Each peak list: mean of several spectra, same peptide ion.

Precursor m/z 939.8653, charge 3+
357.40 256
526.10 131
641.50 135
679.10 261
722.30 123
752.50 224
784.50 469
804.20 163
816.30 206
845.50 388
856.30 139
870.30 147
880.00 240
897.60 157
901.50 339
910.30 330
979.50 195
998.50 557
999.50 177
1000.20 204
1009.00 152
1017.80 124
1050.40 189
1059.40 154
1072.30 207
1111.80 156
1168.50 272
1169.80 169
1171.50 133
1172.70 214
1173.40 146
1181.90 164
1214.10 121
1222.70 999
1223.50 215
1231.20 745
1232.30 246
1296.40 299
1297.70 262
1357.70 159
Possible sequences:
#1 QPVAFIPHVAQWFQGITLTINVPLK (prob. 90%)
Mods: none
Calculated monoisotopic mass: 2816.5741 Da
Intensity explained: 48%
Cleavages seen: 9 of 24
Source protein: Protein arg11, mitochondrial (arg11, P31318)
Location: 771-795
What each peak is: 526.10 b5-17, 722.30 y13^2, 752.50 b13-18^2, 784.50 y7, 816.30 b14-18^2, 880.00 y15^2, 897.60 y8, 901.50 b16-18^2, 910.30 b16^2, 998.50 y9, 999.50 y9 isotope, 1017.80 b18^2, 1111.80 y10, 1168.50 y11, 1171.50 b11-17, 1172.70 b21-18^2, 1181.90 b21^2, 1231.20 b22^2

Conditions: Sample species: Schizosaccharomyces pombe. Precursor fragmentation: CID. Fragments were measured at unit resolution, so match them within 0.5 m/z.